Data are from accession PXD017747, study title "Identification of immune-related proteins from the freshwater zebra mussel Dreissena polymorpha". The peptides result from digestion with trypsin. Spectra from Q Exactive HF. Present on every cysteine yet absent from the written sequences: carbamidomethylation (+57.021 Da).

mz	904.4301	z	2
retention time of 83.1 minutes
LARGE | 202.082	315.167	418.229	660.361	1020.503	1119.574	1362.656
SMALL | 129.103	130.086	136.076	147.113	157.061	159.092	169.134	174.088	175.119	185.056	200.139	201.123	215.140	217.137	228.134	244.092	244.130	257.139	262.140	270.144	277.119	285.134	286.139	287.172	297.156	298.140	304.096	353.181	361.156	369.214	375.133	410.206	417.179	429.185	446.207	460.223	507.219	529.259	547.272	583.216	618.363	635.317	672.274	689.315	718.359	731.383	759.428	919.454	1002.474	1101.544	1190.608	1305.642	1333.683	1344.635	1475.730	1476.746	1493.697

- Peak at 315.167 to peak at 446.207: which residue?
  Observed difference: 131.040. Matching residue: methionine (M). Residue mass: 131.040.

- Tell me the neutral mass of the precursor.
  Applying (m/z − 1.00728) × 2 yields 1806.846 Da.

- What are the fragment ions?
  * 129.103 = y1-H2O
* 130.086 = y1-NH3
* 147.113 = y1
* 174.088 = a2
* 185.056 = b2-NH3
* 200.139 = NL-CO internal
* 201.123 = VT internal
* 202.082 = b2
* 228.134 = NL internal
* 244.092 = GDA internal
* 244.130 = y2-H2O
* 262.140 = y2
* 286.139 = DAV internal
* 287.172 = a3
* 297.156 = b3-H2O
* 298.140 = b3-NH3
* 304.096 = MGD internal
* 315.167 = b3
* 361.156 = VTC internal
* 375.133 = MGDA internal
* 417.179 = LMGD internal
* 418.229 = y4
* 429.185 = b4-NH3
* 446.207 = b4
* 460.223 = VTCV internal
* 529.259 = y5-H2O
* 547.272 = y5
* 660.361 = y6
* 759.428 = y7
* 919.454 = y8
* 1020.503 = y9
* 1119.574 = y10
* 1190.608 = y11
* 1305.642 = y12
* 1344.635 = y13-H2O
* 1362.656 = y13
* 1493.697 = y14

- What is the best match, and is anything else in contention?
  SNLMGDAVTCVLEGVDK (secure, 99%)